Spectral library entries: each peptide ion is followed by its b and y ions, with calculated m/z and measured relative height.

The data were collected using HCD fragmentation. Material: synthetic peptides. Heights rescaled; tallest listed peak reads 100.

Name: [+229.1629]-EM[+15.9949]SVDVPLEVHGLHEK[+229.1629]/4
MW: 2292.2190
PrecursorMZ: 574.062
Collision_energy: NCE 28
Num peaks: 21
321.692 2 y3++
376.276 3 y1+
406.745 2 y5++
463.268 59 y10+++
475.274 8 y6++
496.291 4 y11+++
505.318 3 y2+
506.248 4 b2+
524.809 7 y7++
589.330 16 y8++
593.280 10 b3+
642.377 4 y3+
645.872 15 y9++
692.349 6 b4+
694.398 100 y10++
743.933 5 y11++
801.446 16 y12++
807.376 37 b5+
812.483 4 y5+
906.444 17 b6+
949.542 2 y6+

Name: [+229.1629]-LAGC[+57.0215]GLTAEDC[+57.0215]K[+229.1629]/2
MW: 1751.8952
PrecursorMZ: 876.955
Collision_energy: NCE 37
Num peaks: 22
343.254 69 b1+
376.276 24 y1+
414.291 42 b2+
471.313 19 b3+
536.306 100 y2+
631.344 18 b4+
651.333 26 y3+
688.365 26 b5+
780.376 17 y4+
801.449 24 b6+
851.413 20 y5+
902.497 18 b7+
952.461 21 y6+
973.534 9 b8+
1065.545 5 y7+
1102.576 10 b9+
1122.566 11 y8+
1217.603 23 b10+
1282.597 5 y9+
1339.618 13 y10+
1377.634 2 b11+
1410.656 17 y11+

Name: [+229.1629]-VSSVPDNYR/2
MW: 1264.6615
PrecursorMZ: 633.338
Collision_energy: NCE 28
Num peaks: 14
175.119 39 y1+
329.239 32 b1+
338.182 8 y2+
416.271 14 b2+
452.225 100 y3+
503.303 47 b3+
567.252 3 y4+
602.371 66 b4+
664.305 25 y5+
763.373 6 y6+
814.451 49 b6+
850.405 11 y7+
928.494 16 b7+
937.437 50 y8+

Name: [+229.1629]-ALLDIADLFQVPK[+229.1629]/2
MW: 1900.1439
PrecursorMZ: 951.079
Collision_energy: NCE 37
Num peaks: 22
301.207 18 b1+
376.276 9 y1+
414.291 21 b2+
473.328 100 y2+
527.375 12 b3+
572.397 11 y3+
642.402 53 b4+
700.456 5 y4+
755.486 15 b5+
826.524 10 b6+
847.524 6 y5+
941.551 43 b7+
960.608 6 y6+
1054.635 20 b8+
1075.635 3 y7+
1146.672 4 y8+
1201.703 12 b9+
1259.756 3 y9+
1329.762 13 b10+
1374.783 2 y10+
1428.830 6 b11+
1487.867 1 y11+

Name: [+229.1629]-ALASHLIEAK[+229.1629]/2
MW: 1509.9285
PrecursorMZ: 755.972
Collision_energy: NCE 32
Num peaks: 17
301.207 67 b1+
376.276 67 y1+
414.291 67 b2+
447.313 83 y2+
485.328 67 b3+
572.361 67 b4+
576.355 67 y3+
689.440 100 y4+
709.419 67 b5+
802.524 67 y5+
822.503 67 b6+
935.588 33 b7+
939.582 50 y6+
1026.615 50 y7+
1064.630 33 b8+
1097.652 33 y8+
1210.736 33 y9+

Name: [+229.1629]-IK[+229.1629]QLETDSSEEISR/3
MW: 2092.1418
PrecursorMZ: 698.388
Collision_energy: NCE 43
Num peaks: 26
175.119 100 y1+
262.151 28 y2+
343.254 49 b1+
350.760 39 b2++
375.235 50 y3+
414.789 71 b3++
471.331 32 b4++
504.278 35 y4+
535.852 39 b5++
586.376 11 b6++
633.320 6 y5+
643.890 69 b7++
687.406 17 b8++
700.512 5 b2+
720.352 12 y6+
730.922 11 b9++
795.443 10 b10++
807.384 78 y7+
828.571 6 b3+
859.964 3 b11++
875.955 7 y13++
922.411 11 y8+
1023.459 17 y9+
1152.501 9 y10+
1265.586 7 y11+
1393.644 3 y12+

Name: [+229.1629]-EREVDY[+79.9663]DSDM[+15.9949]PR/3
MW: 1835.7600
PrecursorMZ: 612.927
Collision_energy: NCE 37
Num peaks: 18
175.119 17 y1+
258.161 10 b2++
272.172 19 y2+
322.682 28 b3++
359.213 4 b1+
372.216 14 b4++
419.207 16 y3+
429.730 81 b5++
534.234 3 y4+
551.244 10 b6++
608.758 48 b7++
621.266 10 y5+
652.274 14 b8++
709.787 100 b9++
736.293 4 y6+
783.305 5 b10++
979.323 3 y7+
1094.350 3 y8+

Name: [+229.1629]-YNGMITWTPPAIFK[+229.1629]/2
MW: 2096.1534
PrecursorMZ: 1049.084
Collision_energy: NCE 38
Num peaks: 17
376.276 43 y1+
393.234 19 b1+
507.276 12 b2+
523.344 38 y2+
564.298 22 b3+
636.428 20 y3+
695.338 50 b4+
707.465 5 y4+
804.518 22 y5+
808.422 36 b5+
901.571 100 y6+
909.470 33 b6+
1002.619 13 y7+
1095.549 13 b7+
1188.698 3 y8+
1196.597 16 b8+
1289.745 4 y9+

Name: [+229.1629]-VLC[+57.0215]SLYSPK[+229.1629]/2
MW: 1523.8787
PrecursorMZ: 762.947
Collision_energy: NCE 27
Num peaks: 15
329.239 74 b1+
376.276 13 y1+
442.323 48 b2+
473.328 100 y2+
560.361 52 y3+
602.353 26 b3+
689.385 19 b4+
723.424 48 y4+
802.469 42 b5+
836.508 13 y5+
923.540 19 y6+
965.533 39 b6+
1052.565 45 b7+
1083.571 23 y7+
1196.655 39 y8+

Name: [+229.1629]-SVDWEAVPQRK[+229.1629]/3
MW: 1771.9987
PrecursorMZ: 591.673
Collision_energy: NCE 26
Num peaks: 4
464.301 75 y6++
531.298 75 b3+
621.861 100 y8++
846.419 25 b5+

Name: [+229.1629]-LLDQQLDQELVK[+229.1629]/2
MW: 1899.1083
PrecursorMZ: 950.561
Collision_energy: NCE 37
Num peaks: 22
343.254 55 b1+
376.276 76 y1+
456.338 27 b2+
475.344 32 y2+
571.365 100 b3+
588.428 29 y3+
699.424 24 b4+
717.471 15 y4+
827.482 37 b5+
845.529 31 y5+
940.567 14 b6+
960.556 17 y6+
1055.593 38 b7+
1073.640 13 y7+
1183.652 11 b8+
1201.699 6 y8+
1312.695 26 b9+
1329.758 9 y9+
1425.779 11 b10+
1444.785 6 y10+
1524.847 6 b11+
1557.869 5 y11+

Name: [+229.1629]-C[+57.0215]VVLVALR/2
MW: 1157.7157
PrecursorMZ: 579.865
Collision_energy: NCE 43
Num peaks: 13
175.119 100 y1+
288.203 8 y2+
359.240 8 y3+
390.201 44 b1+
458.309 7 y4+
489.269 38 b2+
571.393 8 y5+
588.338 64 b3+
670.461 9 y6+
701.422 56 b4+
769.529 11 y7+
800.490 21 b5+
871.527 11 b6+